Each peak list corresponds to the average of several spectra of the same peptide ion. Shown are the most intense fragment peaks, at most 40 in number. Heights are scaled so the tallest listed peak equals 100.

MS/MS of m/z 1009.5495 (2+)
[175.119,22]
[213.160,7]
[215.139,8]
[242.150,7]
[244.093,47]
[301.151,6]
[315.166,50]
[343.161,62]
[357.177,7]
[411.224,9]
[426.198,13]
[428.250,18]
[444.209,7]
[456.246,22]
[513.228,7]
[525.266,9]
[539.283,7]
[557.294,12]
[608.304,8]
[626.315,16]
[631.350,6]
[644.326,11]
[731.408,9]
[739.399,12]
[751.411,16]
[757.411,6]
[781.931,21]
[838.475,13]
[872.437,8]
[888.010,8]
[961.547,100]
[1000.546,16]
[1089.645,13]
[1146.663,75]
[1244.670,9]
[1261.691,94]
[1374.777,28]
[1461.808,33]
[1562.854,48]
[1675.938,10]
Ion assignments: 175.119: y1, 751.411: y7, 961.547: y9, 1089.645: y10, 1146.663: y11, 1261.691: y12, 631.350: y12++, 1374.777: y13, 1461.808: y14, 731.408: y14++, 1562.854: y15, 781.931: y15++, 1675.938: y16, 838.475: y16++, 888.010: y17++, 244.093: b3, 343.161: b4, 456.246: b5, 557.294: b6, 644.326: b7, 757.411: b8, 872.437: b9, 1244.670: y12-NH3, 539.283: b6-H2O, 626.315: b7-H2O, 739.399: b8-H2O, 315.166: a4, 428.250: a5, 1000.546: parent-H2O++, 213.160: int VI, 215.139: int IT, 301.151: int N[+0.9840]GK
Peptide call: AGDVITSLN[+0.9840]GKPISSFAALR
Estimated probability: 0.99
Competing matches: none
PTMs: deamidation on N9
Monoisotopic mass: 2017.0844 Da
Intensity explained: 92%
Backbone bonds with an ion: 11 of 19
Source protein: Periplasmic serine endoprotease DegP (degP, P0C0V0)
Location: 332-351
Organism: Escherichia coli

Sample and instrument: Biological source: Escherichia coli. Fragmented by HCD.